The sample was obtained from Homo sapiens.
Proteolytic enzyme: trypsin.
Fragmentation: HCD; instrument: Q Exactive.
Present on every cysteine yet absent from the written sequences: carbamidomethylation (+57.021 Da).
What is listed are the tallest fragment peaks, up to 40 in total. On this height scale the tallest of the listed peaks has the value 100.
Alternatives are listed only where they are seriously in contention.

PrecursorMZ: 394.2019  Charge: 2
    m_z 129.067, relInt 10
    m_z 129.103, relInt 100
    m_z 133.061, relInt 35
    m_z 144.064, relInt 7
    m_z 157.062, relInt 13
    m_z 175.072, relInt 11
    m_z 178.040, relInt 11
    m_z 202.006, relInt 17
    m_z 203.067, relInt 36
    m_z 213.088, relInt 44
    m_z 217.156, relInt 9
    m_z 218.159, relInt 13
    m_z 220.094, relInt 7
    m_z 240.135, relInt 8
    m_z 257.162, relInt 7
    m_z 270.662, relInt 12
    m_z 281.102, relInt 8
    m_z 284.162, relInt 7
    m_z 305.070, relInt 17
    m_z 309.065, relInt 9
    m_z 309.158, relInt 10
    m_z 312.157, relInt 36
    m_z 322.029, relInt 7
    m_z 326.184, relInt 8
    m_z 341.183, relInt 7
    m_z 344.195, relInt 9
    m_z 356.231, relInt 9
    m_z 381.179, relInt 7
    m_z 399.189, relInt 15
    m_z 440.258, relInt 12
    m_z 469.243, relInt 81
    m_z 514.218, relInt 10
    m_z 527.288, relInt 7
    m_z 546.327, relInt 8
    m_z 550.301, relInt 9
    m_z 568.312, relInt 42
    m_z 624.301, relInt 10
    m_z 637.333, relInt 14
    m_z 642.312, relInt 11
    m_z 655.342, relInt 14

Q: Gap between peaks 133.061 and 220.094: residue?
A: The gap amounts to 87.033; the matching residue is serine (S) at residue mass 87.032.

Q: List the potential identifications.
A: GAKPDVSN (99%)

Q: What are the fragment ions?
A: 129.067 -> b2 | 133.061 -> y1 | 203.067 -> y2-17 | 213.088 -> internal PD | 220.094 -> y2 | 240.135 -> b3-17 | 257.162 -> b3 | 312.157 -> internal PDV | 341.183 -> internal KPD | 399.189 -> internal PDVS | 469.243 -> b5 | 514.218 -> y5-17 | 550.301 -> b6-18 | 568.312 -> b6 | 637.333 -> b7-18 | 642.312 -> y6-17 | 655.342 -> b7

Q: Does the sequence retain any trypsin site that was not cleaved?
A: No.

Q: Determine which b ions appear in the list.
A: b2, b3, b5, b6 and b7.

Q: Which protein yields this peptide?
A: Lens fiber major intrinsic protein (MIP, P30301), residues 239 to 246.